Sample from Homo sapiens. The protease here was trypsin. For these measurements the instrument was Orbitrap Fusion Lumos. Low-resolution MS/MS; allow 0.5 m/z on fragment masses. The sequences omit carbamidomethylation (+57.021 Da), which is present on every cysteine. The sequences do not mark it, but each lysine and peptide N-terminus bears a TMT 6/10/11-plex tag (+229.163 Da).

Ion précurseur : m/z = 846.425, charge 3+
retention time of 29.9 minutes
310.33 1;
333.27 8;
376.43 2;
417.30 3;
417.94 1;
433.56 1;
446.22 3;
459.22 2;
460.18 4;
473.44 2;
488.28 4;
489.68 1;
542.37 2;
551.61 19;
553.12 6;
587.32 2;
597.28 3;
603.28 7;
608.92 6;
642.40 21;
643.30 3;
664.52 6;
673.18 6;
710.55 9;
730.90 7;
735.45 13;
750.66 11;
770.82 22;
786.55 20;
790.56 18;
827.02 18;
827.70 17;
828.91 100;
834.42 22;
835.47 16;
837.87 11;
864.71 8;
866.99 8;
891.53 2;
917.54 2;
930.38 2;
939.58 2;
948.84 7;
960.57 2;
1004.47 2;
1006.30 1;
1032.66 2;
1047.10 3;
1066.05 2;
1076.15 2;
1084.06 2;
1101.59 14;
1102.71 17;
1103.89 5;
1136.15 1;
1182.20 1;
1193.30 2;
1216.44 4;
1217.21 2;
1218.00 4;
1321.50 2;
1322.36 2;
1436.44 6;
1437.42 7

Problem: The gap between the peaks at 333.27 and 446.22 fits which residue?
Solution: Between the peaks lies a gap of 112.95, matching leucine or isoleucine (L/I), for which the residue mass is 113.08.

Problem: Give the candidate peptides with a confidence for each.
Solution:
#1 AS(ph)PVAVGSSGAGADPSFQPVLSAR (99%)

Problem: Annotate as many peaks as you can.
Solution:
  333.27 y3
  446.22 y4
  642.40 y6
  917.54 y8
  459.22 y8^2+
  1101.59 y10
  551.61 y10^2+
  608.92 y11^2+
  673.18 y13^2+
  735.45 b5
  834.42 b6
  939.58 b18-H2O^2+
  643.30 y6 iso1

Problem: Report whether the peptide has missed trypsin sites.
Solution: No.

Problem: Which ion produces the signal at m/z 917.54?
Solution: The ion y8 accounts for m/z 917.54: the last 8 residues (FQPVLSAR), charge 1+.

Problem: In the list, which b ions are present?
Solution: b5 and b6.

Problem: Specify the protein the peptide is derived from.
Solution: Transcription factor Gibbin (AHDC1, Q5TGY3), residues 895 to 918.